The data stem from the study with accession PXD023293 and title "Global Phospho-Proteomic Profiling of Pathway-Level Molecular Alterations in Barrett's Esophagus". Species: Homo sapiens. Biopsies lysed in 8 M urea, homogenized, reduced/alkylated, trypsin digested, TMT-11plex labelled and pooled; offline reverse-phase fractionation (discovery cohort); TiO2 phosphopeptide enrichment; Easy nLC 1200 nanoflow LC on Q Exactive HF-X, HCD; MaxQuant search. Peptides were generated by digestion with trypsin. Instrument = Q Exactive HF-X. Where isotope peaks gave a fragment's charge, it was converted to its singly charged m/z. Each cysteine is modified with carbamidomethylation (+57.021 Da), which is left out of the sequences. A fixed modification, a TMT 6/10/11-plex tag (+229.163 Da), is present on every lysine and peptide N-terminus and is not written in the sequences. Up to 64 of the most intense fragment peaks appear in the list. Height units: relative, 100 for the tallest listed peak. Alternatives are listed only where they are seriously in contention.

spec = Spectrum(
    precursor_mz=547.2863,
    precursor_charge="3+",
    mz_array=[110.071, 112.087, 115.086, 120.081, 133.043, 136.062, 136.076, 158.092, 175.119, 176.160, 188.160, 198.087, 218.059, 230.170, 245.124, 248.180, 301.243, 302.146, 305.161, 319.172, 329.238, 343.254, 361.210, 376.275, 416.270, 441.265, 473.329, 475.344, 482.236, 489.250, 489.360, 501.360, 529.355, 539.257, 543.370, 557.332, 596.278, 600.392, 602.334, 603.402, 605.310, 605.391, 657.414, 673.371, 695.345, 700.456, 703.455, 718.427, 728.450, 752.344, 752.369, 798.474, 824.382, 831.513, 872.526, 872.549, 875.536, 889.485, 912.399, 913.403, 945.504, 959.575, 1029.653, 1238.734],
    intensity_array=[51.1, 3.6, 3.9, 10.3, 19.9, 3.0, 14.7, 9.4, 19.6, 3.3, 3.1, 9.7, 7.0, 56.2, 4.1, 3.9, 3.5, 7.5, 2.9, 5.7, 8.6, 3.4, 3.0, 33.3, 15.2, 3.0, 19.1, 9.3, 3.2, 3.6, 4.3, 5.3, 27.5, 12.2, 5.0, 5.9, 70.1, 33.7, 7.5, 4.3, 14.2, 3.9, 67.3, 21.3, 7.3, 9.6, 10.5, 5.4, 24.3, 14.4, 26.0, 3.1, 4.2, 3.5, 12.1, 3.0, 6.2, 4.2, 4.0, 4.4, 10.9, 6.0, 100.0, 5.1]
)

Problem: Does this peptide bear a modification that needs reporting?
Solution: No, nothing to report.

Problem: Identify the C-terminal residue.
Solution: Arginine [R].

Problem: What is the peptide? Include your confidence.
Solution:
1) VSLAGACGVGGYGSR, 0.99

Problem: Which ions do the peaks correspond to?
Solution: 112.087 imm(R-NH3); 133.043 imm(C(cam)); 136.076 imm(Y); 158.092 y1-NH3; 175.119 y1; 218.059 internal-CG; 230.170 tag ion; 245.124 y2-NH3; 301.243 a1; 302.146 y3-NH3; 319.172 y3; 329.238 b1; 416.270 b2; 482.236 y4; 501.360 a3; 529.355 b3; 539.257 y5; 596.278 y6; 600.392 b4; 657.414 b5; 695.345 y7; 700.456 a6; 728.450 b6; 752.369 y8; 912.399 y9; 913.403 y9+i; 945.504 b8

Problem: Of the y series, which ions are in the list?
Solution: y1, y3, y4, y5, y6, y7, y8 and y9.

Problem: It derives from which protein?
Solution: Keratin, type II cytoskeletal 5 (KRT5, P13647), residues 49 to 63.

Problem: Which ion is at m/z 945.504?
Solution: m/z 945.504 is due to b8, that is, the first 8 residues (VSLAGACG), charge 1+.

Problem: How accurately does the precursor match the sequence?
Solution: Calculation gives m/z 547.2856, hence an error of +1.2 ppm.